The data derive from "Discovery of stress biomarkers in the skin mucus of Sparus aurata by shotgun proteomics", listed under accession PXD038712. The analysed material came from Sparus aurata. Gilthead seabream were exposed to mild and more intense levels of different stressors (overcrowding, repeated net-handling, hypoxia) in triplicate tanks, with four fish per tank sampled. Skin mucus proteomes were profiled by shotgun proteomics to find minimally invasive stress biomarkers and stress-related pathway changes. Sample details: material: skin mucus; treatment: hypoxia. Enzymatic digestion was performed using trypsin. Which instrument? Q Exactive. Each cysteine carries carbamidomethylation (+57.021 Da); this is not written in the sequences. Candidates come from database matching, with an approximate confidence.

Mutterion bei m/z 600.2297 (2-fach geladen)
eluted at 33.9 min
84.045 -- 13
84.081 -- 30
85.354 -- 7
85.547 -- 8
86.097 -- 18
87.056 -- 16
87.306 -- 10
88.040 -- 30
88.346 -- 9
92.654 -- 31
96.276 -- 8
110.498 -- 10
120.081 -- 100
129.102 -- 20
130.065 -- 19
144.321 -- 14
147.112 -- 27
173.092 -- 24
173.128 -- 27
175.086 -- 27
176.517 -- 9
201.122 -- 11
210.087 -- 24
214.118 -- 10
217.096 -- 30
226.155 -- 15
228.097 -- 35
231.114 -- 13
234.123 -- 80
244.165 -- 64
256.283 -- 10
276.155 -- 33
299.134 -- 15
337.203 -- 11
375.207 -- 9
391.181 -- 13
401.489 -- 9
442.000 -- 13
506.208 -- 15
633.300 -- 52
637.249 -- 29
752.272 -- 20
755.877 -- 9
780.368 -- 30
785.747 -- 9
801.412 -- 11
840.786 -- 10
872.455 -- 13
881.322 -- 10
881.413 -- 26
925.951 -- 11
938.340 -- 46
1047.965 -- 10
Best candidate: NFGEDMDDEK (confident, 99%)
Elemental formula: C48H70N12O22S | Calculated mass: 1198.4448 Da | Mass error: +0.0 ppm | Intensity explained: 42% | Order not shown by the fragments: N1-F2
Marked peaks: Imm-E-H2O 84.045, Imm-K-NH3 84.081, a1+ 87.056, Imm-D 88.040, Imm-F 120.081, y1-H2O+ 129.102, y1+ 147.112, a2+ 234.123, y2+ 276.155, y3+ 391.181, y4+ 506.208, y5+ 637.249, y6+ 752.272, y7+ 881.322, y8+ 938.340